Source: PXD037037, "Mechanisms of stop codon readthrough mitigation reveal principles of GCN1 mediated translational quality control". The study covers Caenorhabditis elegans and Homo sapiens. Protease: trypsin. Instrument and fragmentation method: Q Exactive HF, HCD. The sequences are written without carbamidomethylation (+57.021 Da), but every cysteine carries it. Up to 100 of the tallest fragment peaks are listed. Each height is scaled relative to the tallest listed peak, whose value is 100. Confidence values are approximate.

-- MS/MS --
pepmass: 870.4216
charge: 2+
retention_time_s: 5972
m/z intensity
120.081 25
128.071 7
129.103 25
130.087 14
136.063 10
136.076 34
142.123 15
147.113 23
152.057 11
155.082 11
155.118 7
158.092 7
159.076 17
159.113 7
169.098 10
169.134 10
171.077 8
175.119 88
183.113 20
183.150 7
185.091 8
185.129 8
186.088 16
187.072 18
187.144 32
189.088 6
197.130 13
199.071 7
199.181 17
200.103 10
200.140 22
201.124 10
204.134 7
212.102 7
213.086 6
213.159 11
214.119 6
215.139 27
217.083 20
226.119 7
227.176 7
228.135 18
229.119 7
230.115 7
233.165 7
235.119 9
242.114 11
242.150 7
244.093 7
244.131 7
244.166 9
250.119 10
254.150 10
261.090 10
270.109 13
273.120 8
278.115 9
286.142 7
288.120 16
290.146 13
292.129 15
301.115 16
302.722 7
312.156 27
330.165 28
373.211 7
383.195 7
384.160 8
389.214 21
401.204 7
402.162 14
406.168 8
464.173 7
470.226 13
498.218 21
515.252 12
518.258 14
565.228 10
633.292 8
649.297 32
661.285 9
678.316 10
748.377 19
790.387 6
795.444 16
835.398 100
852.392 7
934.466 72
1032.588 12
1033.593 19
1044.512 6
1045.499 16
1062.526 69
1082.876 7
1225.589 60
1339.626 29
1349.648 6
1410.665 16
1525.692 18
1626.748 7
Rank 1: ITDANYQVSVMEVDR (near certain, 99%)
Precursor mass error: +5.2 ppm
Matched intensity: 66%
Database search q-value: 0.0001
Precursor neutral mass: 1738.829 Da
Residues whose order the peaks leave open: S9-V10
Peaks accounted for:
- y1, 175.119
- y2, 290.146
- y3, 389.214
- y4, 518.258
- y5, 649.297
- y7, 835.398
- y8, 934.466
- y9, 1062.526
- y10, 1225.589
- y11, 1339.626
- y12, 1410.665
- y13, 1525.692
- y14, 1626.748
- b2, 215.139
- b3, 330.165
- b4, 401.204
- b5, 515.252
- b6, 678.316
- y1-NH3, 158.092
- y2-NH3, 273.120
- y9-H2O, 1044.512
- y9-NH3, 1045.499
- b2-H2O, 197.130
- b3-H2O, 312.156
- b4-H2O, 383.195
- b5-NH3, 498.218
- b6-NH3, 661.285
- a2, 187.144
- a4, 373.211
- internal DA-CO, 159.076
- internal AN, 186.088
- internal DA, 187.072
- internal TD-CO, 189.088
- internal TD-H2O, 199.071
- internal QV-CO, 200.140
- internal EV-CO, 201.124
- internal TD, 217.083
- internal QV, 228.135
- internal EV, 229.119
- internal NY-CO, 250.119
- internal ME, 261.090
- internal TDA-H2O, 270.109
- internal NY, 278.115
- internal TDA, 288.120
- internal YQ, 292.129
- internal DAN, 301.115
- internal TDAN, 402.162
- immonium Y, 136.076